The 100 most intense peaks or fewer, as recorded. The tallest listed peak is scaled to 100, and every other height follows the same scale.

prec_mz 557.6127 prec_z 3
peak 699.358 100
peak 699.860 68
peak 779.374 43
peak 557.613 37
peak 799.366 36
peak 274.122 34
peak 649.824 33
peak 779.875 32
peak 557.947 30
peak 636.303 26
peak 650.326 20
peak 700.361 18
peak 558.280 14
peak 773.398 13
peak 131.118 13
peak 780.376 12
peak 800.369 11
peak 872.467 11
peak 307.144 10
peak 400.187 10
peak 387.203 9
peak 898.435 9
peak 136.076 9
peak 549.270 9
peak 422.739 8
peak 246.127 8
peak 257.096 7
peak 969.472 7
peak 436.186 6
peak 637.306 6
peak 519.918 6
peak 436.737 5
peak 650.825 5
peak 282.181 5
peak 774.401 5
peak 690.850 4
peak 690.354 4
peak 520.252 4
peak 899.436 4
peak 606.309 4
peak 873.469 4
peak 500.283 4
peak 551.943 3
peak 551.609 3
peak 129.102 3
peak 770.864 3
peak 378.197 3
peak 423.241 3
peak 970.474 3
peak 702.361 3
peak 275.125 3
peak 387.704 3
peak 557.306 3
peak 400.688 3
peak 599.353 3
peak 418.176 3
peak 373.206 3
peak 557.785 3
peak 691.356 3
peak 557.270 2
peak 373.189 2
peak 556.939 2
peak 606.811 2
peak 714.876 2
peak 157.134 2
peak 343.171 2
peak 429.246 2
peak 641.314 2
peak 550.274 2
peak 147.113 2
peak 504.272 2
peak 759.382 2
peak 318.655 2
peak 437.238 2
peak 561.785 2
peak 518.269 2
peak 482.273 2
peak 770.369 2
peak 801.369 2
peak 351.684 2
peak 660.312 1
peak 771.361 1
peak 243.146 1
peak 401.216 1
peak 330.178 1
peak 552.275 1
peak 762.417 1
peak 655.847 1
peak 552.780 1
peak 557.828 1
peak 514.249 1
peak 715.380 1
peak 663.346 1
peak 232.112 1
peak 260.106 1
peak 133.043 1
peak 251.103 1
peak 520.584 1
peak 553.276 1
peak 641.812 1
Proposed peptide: LC[Carbamidomethyl]VSNKAVYSLEC[Carbamidomethyl]K, near certain
Chemical formula: C71H119N19O23S2; Share of listed intensity explained: 91%
Explained peaks:
147.113  y1
307.144  y2
436.186  y3
549.270  y4
636.303  y5
318.655  y5++
799.366  y6
400.187  y6++
898.435  y7
969.472  y8
606.309  y10++
649.824  y11++
699.358  y12++
779.374  y13++
519.918  y13+++
274.122  b2
373.189  b3
702.361  b6
351.684  b6++
773.398  b7
387.203  b7++
872.467  b8
436.737  b8++
518.269  b9++
561.785  b10++
129.102  y1-H2O
418.176  y3-H2O
641.314  y11-NH3++
690.354  y12-H2O++
690.850  y12-NH3++
770.369  y13-H2O++
770.864  y13-NH3++
343.171  b6-NH3++
378.197  b7-H2O++
246.127  a2
551.609  precursor-H2O+++
557.613  precursor+++
232.112  int C[Carbamidomethyl]V-CO
243.146  int NK
251.103  int YS
260.106  int C[Carbamidomethyl]V
330.178  int SNK
401.216  int SNKA
429.246  int VSNK
133.043  imm C(cam)
136.076  imm Y
275.125  b2 M+1
387.704  b7++ M+1
400.688  y6++ M+1
437.238  b8++ M+1
520.252  y13+++ M+1
520.584  y13+++ M+2
550.274  y4 M+1
551.943  precursor-H2O+++ M+1
552.275  precursor-H2O+++ M+2
557.947  precursor+++ M+1
558.280  precursor+++ M+2
606.811  y10++ M+1
637.306  y5 M+1
641.812  y11-NH3++ M+1
650.326  y11++ M+1
650.825  y11++ M+2
691.356  y12-NH3++ M+1
699.860  y12++ M+1
700.361  y12++ M+2
771.361  y13-NH3++ M+1
774.401  b7 M+1
779.875  y13++ M+1
780.376  y13++ M+2
800.369  y6 M+1
801.369  y6 M+2
873.469  b8 M+1
899.436  y7 M+1
970.474  y8 M+1

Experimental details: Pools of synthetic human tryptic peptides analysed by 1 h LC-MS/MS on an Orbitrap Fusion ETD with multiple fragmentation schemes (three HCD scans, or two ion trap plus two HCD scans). Recorded for this sample: run type: standard. Ions fragmented via HCD. Sample: chemically synthesised peptides.